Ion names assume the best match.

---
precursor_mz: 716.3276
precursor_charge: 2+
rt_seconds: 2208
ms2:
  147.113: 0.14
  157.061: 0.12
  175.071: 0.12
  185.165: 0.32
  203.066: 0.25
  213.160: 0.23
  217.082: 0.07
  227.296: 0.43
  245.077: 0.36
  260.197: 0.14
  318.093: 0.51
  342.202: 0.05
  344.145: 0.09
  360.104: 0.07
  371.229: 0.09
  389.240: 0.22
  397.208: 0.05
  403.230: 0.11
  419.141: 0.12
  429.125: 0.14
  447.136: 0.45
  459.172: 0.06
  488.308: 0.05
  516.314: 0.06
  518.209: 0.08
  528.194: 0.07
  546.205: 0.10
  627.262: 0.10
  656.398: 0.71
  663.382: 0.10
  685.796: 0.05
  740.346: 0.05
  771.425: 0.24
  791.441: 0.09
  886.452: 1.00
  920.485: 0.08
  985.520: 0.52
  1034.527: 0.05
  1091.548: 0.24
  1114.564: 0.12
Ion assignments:
y1 147.113
a2 175.071
b2 203.066
DE-CO internal 217.082
DE internal 245.077
y2 260.197
b3 318.093
DEV internal 344.145
DDE internal 360.104
y3-H2O 371.229
y3 389.240
PAVE internal 397.208
a4 419.141
b4-H2O 429.125
b4 447.136
DDEV internal 459.172
y4 488.308
a5 518.209
b5-H2O 528.194
b5 546.205
y6 656.398
y7 771.425
y8 886.452
y9 985.520
y10 1114.564
Sequence: SDDEVDDPAVELK - 99%
Mods: none | Chemical formula: C59H94N14O27 | Calculated mass: 1430.6413 Da | Intensity explained: 74% | Backbone bonds with an ion: 10 of 12 | From protein: Collagen alpha-3(VI) chain (COL6A3, P12111) | Protein positions: 1348-1360 | Residues whose order the peaks leave open: S1-D2, P8-A9
Probably mixed in: VLEGNEQFINAAK, 2+, precursor 716.88. Ions: b2 213.160, b3 342.202, y4 403.230, y5 516.314, y6 663.382, y7 791.441, y8 920.485, y9 1034.527, y10 1091.548

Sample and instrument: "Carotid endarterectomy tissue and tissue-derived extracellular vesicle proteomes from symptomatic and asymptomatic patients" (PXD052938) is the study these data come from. Origin (species): Homo sapiens. Enzyme: trypsin. Mass spectrometer Orbitrap Exploris 480, fragmentation HCD.